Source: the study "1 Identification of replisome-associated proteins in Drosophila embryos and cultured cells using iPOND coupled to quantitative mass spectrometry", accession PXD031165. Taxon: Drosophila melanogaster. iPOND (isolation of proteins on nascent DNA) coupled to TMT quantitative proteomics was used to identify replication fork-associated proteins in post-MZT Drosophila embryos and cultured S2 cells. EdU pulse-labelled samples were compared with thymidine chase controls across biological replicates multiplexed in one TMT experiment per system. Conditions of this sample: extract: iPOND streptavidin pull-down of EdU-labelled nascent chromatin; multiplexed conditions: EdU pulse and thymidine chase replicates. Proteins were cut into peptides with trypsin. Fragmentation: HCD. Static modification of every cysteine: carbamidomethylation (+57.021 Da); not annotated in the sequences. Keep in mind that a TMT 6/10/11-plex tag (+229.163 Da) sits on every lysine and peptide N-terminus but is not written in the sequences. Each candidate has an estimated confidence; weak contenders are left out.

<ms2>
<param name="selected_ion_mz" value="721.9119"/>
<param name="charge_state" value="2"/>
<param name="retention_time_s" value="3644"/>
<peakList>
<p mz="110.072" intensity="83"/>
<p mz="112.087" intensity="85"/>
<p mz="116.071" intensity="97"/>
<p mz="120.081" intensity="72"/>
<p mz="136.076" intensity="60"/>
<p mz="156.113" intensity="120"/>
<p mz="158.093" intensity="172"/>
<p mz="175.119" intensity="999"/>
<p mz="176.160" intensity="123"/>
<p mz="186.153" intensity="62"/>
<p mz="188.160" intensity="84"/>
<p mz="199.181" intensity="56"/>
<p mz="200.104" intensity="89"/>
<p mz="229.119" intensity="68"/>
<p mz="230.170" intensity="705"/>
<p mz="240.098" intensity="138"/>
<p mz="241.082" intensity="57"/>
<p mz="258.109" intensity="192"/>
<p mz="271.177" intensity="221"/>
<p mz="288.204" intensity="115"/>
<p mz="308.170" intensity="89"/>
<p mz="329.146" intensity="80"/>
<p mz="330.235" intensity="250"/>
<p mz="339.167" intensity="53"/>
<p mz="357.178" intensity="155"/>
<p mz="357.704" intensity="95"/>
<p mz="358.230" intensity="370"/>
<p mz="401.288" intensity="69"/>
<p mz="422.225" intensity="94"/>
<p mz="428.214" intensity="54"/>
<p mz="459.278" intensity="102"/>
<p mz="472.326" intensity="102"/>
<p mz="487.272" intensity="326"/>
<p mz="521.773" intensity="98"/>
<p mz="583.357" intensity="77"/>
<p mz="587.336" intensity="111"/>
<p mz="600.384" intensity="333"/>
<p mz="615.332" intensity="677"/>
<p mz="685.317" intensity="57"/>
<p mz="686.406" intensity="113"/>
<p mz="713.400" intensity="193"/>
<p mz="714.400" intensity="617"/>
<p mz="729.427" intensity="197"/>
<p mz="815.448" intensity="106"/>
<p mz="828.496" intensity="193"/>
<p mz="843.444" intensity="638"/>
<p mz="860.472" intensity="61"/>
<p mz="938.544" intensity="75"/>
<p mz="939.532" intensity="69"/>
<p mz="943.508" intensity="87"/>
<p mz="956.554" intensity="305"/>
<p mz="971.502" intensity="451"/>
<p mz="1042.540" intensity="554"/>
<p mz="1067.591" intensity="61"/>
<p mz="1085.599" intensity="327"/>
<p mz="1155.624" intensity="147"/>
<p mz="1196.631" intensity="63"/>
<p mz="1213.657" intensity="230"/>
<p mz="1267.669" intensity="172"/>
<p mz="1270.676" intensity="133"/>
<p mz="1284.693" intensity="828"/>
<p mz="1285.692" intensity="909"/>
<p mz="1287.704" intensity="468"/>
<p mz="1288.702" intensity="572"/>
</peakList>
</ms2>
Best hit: QEQVEQAILR
Confidence: 99%
PTMs: only the fixed ones | Elemental formula: C59[13C]4H108N17[15N]O20 | Intensity explained: 67% | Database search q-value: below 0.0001
Assignments: 112.09 Imm-R-NH3; 158.09 y(1)-NH3; 175.12 y(1); 200.10 internal QA; 229.12 internal VE; 230.17 intact tag; 240.10 internal EQ-H2O; 258.11 internal EQ; 271.18 y(2)-NH3; 288.20 y(2); 329.15 internal EQA; 330.24 a(1); 339.17 internal EQV-H2O; 357.18 internal EQV; 358.23 b(1); 401.29 y(3); 428.21 internal VEQA; 459.28 a(2); 472.33 y(4); 487.27 b(2); 583.36 y(5)-NH3; 587.34 a(3); 600.38 y(5); 615.33 b(3); 686.41 a(4); 713.40 precursor-NH3^2; 714.40 b(4); 729.43 y(6); 815.45 a(5); 828.50 y(7); 843.44 b(5); 938.54 y(8)-H2O; 939.53 y(8)-NH3; 943.51 a(6); 956.55 y(8); 971.50 b(6); 1042.54 b(7); 1067.59 y(9)-H2O; 1085.60 y(9); 1155.62 b(8)